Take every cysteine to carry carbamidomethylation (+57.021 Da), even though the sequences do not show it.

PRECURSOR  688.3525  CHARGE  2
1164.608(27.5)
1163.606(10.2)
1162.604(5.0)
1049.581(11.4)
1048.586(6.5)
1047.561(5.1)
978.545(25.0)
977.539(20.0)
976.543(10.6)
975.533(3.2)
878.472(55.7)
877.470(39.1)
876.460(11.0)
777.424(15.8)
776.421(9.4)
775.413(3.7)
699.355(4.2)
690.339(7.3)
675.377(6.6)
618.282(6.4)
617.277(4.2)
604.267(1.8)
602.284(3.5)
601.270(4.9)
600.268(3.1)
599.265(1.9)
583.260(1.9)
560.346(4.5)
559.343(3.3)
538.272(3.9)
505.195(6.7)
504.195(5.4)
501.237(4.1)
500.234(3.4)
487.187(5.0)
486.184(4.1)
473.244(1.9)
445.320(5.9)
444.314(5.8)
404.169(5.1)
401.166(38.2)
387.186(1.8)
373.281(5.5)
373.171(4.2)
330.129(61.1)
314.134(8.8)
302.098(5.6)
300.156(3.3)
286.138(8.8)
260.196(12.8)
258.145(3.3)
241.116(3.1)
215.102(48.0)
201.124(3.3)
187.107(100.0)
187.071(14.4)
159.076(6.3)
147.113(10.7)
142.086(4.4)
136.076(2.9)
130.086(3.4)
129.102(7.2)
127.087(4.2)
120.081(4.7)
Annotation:
ion	m/z
y1 +K	147.113
y2 +L	260.196
y3 +I	373.281
y4 +A	444.314
y5 +D	559.343
y7 +TD	775.413
y8 +T	876.460
y9 +V	975.533
b2 +DV	215.102
b3 +D	330.129
b4 +A	401.166
b5 +V	500.234
y1-18	129.102
y1-17	130.086
a2	187.107
a4	373.171
internal DA-28	159.076
internal DA	187.071
internal VT	201.124
internal VDA	286.138
internal DAI	300.156
internal DDA	302.098
internal DAVT	387.186
Best match: DVDAVTTDDAILK, firm, 99%
Modifications: none; Calculated mass: 1374.6878 Da; Precursor error: +1.9 ppm; Backbone bonds with an ion: 10 of 12; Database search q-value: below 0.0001; Organism: Amycolatopsis mediterranei; Measured neutral mass: 1374.690 Da; Order not shown by the fragments: D1-V2, T7-D8

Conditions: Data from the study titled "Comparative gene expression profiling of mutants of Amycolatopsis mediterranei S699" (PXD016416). The sample material stems from Amycolatopsis mediterranei S699. The sample: material: cells. The sample was digested using trypsin. Mass spectrometer used: Q Exactive.